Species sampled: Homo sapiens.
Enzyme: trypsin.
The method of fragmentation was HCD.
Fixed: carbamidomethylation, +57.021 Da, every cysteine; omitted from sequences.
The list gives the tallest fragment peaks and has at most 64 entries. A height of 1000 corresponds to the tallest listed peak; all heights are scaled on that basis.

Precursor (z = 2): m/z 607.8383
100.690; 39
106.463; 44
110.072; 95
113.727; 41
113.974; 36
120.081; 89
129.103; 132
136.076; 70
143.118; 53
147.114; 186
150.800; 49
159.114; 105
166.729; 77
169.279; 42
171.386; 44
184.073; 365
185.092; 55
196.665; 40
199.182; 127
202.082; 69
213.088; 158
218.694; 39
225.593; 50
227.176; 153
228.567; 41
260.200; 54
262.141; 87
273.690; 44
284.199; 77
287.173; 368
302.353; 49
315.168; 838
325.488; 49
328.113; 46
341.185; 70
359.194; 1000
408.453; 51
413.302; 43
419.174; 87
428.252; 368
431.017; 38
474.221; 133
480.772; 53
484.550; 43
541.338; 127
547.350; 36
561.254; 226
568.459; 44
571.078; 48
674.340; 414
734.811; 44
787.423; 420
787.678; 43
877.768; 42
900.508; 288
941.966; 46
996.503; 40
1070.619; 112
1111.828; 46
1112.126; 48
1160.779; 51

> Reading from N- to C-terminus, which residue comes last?
Lysine, i.e. K.

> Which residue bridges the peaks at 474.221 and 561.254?
The observed gap, 87.033, agrees with the residue mass of serine (S), 87.032.

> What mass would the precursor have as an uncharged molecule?
Subtract 1.00728 from the m/z and multiply the result by 2: 1213.662 Da.

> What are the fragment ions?
  129.103 y1-H2O
  147.114 y1
  184.073 b2-H2O
  185.092 DP-CO internal
  199.182 LL-CO internal
  202.082 b2
  213.088 DP internal
  227.176 LL internal
  262.141 y2
  284.199 GLL internal
  287.173 a3
  315.168 b3
  328.113 DPD internal
  341.185 y3-H2O
  359.194 y3
  428.252 b4
  474.221 y4
  541.338 b5
  561.254 y5
  674.340 y6
  787.423 y7
  900.508 y8
  1070.619 y10

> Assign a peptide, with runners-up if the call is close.
* (carb)-TGLLLLSDPDK (prob. 99%)

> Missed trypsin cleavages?
The peptide contains none.

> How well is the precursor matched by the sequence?
The m/z calculates to 607.8350, so the error is +5.5 ppm.

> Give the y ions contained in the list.
y1, y2, y3, y4, y5, y6, y7, y8 and y10.

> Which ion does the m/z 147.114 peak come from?
m/z 147.114 is y1: the last residue (K), charge 1+.